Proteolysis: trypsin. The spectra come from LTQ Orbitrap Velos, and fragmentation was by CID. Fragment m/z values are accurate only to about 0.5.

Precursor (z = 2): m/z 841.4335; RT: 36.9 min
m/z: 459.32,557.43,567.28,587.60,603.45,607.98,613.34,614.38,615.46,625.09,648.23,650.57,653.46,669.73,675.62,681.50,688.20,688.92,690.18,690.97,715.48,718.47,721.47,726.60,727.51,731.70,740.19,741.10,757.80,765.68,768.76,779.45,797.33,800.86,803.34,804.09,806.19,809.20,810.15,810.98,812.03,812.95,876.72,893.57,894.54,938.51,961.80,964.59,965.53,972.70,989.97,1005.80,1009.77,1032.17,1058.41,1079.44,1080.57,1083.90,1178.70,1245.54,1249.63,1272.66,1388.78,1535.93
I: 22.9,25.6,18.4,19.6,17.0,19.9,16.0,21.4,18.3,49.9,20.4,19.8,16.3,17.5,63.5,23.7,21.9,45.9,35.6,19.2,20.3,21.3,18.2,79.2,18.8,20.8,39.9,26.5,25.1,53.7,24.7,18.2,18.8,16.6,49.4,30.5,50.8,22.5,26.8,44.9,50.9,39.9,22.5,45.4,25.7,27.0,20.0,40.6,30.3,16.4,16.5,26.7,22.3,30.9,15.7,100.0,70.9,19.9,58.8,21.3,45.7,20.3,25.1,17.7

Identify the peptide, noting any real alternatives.
TTTEAVDAATAEKVFK
P(correct): 99%

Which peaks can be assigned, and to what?
mz,ion
603.45,b6
650.57,y5
690.18,y13(2+)
718.47,b7
721.47,y6
893.57,y8
894.54,y8 13C
964.59,y9
965.53,y9 13C
1079.44,y10
1080.57,y10 13C
1178.70,y11
1249.63,y12
1272.66,b13-NH3
1388.78,b14
1535.93,b15

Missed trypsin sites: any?
1 altogether: after K13.